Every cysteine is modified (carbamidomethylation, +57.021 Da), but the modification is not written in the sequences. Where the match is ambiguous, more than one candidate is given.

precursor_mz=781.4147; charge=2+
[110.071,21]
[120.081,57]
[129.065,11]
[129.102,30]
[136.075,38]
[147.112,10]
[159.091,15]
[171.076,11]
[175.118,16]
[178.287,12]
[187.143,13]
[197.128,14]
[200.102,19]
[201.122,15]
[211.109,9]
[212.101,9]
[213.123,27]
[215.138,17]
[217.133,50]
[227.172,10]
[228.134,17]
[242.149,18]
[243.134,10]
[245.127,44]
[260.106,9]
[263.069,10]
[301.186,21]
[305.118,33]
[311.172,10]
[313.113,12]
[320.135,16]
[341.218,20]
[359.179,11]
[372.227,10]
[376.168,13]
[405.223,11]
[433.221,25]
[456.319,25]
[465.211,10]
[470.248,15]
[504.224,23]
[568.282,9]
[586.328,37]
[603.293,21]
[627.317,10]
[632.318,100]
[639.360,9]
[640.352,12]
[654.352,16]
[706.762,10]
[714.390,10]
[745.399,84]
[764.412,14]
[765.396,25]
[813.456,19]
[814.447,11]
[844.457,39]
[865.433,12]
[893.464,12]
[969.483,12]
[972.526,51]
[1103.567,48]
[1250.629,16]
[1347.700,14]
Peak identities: 120.081: immonium F | 175.118: y1 | 187.143: a2 | 197.128: b2-H2O | 215.138: b2 | 341.218: internal QVL | 376.168: internal PFM | 504.224: internal PFMQ | 603.293: internal PFMQV | 632.318: y5 | 745.399: y6 | 972.526: y8 | 1103.567: y9 | 1250.629: y10
Peptide: LTPFMQVLPICSR
Confidence: near certain
Monoisotopic mass: 1560.8156 Da; Error: -0.5 ppm; Measured neutral mass: 1560.815 Da; Order taken from the database: L1-T2, Q6-V7, P9-S12

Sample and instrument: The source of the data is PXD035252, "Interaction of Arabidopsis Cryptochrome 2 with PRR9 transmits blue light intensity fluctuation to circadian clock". The sample was obtained from Arabidopsis thaliana. Conditions of this sample: genotype: PRR9:PRR9-GFP transgenic; material: seedlings; treatment: blue light 40 µmol m-2 s-1; time: 5 h blue light from ZT0 (ZT5); medium: MS medium with 3% sucrose; extract: GFP-Trap immunoprecipitation of PRR9-GFP, on-bead trypsin digest. Protease for the digest: trypsin. How were the spectra acquired? On Orbitrap Fusion Lumos, using HCD.